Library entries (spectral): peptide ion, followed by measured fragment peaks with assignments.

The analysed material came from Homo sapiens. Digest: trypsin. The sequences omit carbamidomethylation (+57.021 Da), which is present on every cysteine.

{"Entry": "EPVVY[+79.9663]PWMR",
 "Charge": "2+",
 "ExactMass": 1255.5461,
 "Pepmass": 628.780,
 "data": [[126.454,31],[127.257,39],[166.976,34],[280.161,166],[309.161,146],[338.182,159],[379.228,49],[379.236,128],[397.668,38],[407.223,179],[409.240,138],[450.038,214],[466.225,114],[493.640,45],[496.157,32],[515.733,226,"y7^2"],[521.913,38],[531.807,176],[534.167,197],[534.682,139],[551.766,92],[564.253,154],[564.262,115,"y8^2"],[565.722,45],[572.267,148,"y4-17"],[588.661,48],[589.279,92],[589.291,999,"y4"],[589.312,126],[589.320,146],[590.327,171],[591.289,155],[592.711,63],[616.222,61],[622.264,45],[623.252,134],[650.260,107,"b5-18"],[653.100,36],[659.221,79],[746.438,101],[786.363,40],[803.435,131],[814.313,99],[817.291,151],[833.324,245],[834.317,49],[845.407,62],[931.372,121],[931.389,158,"y6"],[931.401,154],[965.933,68],[1000.637,31],[1014.534,150],[1016.982,31],[1030.447,195],[1030.461,65,"y7"],[1031.485,123],[1037.436,144],[1113.635,39],[1137.511,39],[1208.140,32],[1567.683,33],[1603.644,32],[1672.006,38]]}
Estimated probability: 99%